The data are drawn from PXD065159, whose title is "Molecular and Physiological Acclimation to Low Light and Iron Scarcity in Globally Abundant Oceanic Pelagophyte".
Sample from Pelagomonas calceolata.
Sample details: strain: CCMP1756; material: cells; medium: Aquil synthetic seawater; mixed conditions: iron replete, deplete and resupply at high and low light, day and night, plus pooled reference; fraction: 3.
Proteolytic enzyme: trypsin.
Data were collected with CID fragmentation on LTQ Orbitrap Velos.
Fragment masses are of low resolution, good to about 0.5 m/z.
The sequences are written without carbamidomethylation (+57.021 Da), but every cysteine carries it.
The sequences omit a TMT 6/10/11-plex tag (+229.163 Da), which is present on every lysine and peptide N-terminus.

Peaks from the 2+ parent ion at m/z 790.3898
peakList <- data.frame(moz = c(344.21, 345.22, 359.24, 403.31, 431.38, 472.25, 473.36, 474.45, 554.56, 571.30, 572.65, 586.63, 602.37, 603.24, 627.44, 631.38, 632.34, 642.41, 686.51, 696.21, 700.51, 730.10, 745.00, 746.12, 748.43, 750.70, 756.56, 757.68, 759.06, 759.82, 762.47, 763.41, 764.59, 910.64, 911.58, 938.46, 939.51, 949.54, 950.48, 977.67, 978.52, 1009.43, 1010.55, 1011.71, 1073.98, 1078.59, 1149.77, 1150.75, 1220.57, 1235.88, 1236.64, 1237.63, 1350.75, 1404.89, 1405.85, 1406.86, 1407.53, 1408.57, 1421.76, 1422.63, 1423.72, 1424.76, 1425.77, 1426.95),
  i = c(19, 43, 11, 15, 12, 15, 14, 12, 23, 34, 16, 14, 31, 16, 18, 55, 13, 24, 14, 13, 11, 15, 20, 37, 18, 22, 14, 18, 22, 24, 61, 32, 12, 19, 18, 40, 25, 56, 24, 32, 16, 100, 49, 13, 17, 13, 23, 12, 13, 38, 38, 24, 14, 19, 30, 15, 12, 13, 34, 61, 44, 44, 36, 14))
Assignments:
1009.43 → b7
949.54 → y8
631.38 → b4
1010.55 → b7 iso1
345.22 → y3
938.46 → b6
1236.64 → y11
571.30 → y5
1405.85 → b11
939.51 → b6 iso1
950.48 → y8 iso1
1237.63 → y11 iso1
642.41 → y6
344.21 → b1
403.31 → a2
1406.86 → b11 iso1
632.34 → b4 iso1
1078.59 → y9
431.38 → b2
Candidate: NSAECFAPEGLR, probability 0.99
Molecular formula: C64[13C]4H107N18[15N]O22S | Monoisotopic mass: 1578.7663 Da | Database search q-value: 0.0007 | Protein's organism: Pelagomonas calceolata | Neutral mass: 1578.765 Da | Order not shown by the fragments: C5-F6, P8-E9, G10-L11